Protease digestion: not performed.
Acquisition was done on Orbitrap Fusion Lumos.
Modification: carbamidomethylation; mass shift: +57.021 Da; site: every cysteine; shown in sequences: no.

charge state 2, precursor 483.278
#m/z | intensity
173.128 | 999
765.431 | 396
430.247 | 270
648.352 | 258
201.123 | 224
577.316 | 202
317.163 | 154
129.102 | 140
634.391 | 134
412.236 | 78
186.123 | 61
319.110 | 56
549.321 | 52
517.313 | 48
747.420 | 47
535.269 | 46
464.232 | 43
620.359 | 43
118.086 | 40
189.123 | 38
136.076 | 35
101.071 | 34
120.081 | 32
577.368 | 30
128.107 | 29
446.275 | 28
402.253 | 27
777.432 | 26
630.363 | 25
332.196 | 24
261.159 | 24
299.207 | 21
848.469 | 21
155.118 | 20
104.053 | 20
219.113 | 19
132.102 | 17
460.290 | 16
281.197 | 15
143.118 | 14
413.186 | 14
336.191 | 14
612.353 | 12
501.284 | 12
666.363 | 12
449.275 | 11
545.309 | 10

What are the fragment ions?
{"104.053": "immonium M", "118.086": "y1", "120.081": "immonium F", "173.128": "a2", "186.123": "internal GK", "189.123": "y2", "201.123": "b2", "219.113": "internal FA", "261.159": "internal IF", "299.207": "internal GKI", "317.163": "internal MGK", "332.196": "internal IFA", "336.191": "y3", "430.247": "internal MGKI", "446.275": "internal GKIF", "449.275": "y4", "460.290": "internal KIFA", "577.368": "y5", "612.353": "b6-H2O", "630.363": "b6", "634.391": "y6", "765.431": "y7", "777.432": "b7", "848.469": "b8"}

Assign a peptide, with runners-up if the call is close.
#1 TVMGKIFAV (prob. 0.99)

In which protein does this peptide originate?
Kelch-like protein 8 (KLHL8, Q9P2G9, Homo sapiens), residues 551 to 559.

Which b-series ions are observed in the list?
b2, b6, b7 and b8.